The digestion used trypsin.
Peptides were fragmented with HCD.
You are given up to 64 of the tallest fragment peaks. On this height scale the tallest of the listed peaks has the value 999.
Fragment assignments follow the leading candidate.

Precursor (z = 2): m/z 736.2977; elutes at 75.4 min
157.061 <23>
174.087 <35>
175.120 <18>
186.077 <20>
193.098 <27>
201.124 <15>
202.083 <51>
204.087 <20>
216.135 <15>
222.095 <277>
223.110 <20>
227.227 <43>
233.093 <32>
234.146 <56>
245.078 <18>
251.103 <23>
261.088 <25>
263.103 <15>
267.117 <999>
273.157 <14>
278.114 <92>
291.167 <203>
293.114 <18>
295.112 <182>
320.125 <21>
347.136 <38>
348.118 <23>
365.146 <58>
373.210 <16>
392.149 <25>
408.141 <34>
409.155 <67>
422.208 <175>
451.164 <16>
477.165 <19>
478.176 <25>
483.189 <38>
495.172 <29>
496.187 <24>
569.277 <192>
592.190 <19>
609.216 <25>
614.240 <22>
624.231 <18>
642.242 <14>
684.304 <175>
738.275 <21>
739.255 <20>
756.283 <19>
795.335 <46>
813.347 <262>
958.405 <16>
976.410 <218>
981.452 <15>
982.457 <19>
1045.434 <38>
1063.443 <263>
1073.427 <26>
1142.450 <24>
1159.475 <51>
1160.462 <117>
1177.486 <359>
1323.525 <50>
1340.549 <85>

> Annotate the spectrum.
- y2 +SK, 234.146
- y3 +G, 291.167
- y4 +M, 422.208
- y5 +F, 569.277
- y6 +D, 684.304
- y7 +E, 813.347
- y8 +Y, 976.410
- y9 +S, 1063.443
- y10 +N, 1177.486
- y11 +Y, 1340.549
- b2 +MY, 295.112
- b3 +N, 409.155
- b4 +S, 496.187
- y2-H2O, 216.135
- y3-H2O, 273.157
- y7-H2O, 795.335
- y8-H2O, 958.405
- y9-H2O, 1045.434
- y10-H2O, 1159.475
- y10-NH3, 1160.462
- y11-NH3, 1323.525
- b4-H2O, 478.176
- a2, 267.117
- NS-CO internal, 174.087
- NS internal, 202.083
- SY-CO internal, 223.110
- SY-H2O internal, 233.093
- ED internal, 245.078
- SY internal, 251.103
- DF internal, 263.103
- YN internal, 278.114
- YE internal, 293.114
- YNS-H2O internal, 347.136
- YNS internal, 365.146
- EDF internal, 392.149
- YED internal, 408.141
- DFMG internal, 451.164
- SYED internal, 495.172

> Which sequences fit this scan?
MYNSYEDFMGSK
Confidence in the match: 99%

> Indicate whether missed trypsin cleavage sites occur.
Missed sites: 0.

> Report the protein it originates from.
Olfactomedin-4 (si:ch211-194m7.8, A0A8M6Z4H1), residues 237 to 248.

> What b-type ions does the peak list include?
b2, b3 and b4.

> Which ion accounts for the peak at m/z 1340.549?
m/z 1340.549 is y11: the last 11 residues (YNSYEDFMGSK), charge 1+.